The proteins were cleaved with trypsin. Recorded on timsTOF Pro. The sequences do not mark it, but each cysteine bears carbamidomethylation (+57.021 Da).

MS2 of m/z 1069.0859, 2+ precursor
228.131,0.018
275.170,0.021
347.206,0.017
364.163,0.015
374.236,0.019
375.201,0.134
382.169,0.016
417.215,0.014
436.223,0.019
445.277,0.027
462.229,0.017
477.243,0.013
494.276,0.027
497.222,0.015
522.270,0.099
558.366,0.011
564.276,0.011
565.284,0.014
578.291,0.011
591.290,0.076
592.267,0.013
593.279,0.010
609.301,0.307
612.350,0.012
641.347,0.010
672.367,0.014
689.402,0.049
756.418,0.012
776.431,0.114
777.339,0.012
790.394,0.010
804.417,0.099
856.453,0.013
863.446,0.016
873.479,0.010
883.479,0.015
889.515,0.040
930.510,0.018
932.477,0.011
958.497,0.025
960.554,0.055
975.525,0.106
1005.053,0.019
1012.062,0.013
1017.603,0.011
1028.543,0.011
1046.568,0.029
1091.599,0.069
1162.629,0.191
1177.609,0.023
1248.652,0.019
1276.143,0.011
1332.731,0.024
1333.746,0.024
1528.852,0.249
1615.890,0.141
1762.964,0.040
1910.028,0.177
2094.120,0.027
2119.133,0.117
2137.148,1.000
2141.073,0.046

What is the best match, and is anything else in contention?
* NIFFSPVGIAMALSMLAVGAK - 0.99

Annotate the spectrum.
ion	m/z
p	2137.148
b5	609.301
y16	1528.852
y12	1162.629
y19	1910.028
y17	1615.890
b3	375.201
y8	776.431
b9	975.525
b4	522.270
b5-18	591.290
y11	1091.599
y10	960.554
y7	689.402
y9	889.515
y18	1762.964
b10	1046.568
y5	445.277
a4	494.276
b9-17	958.497
y14+i	1333.746
y14	1332.731
b11	1177.609
y3	275.170
y4	374.236
b12	1248.652
b2	228.131
a3	347.206
y7-17	672.367
b5-17	592.267
y20^2	1012.062
y16-17^2	756.418
b10-18	1028.543
y6	558.366
y18-17^2	873.479

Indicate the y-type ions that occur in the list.
y3, y4, y5, y6, y7, y8, y9, y10, y11, y12, y14, y16, y17, y18, y19 and y20.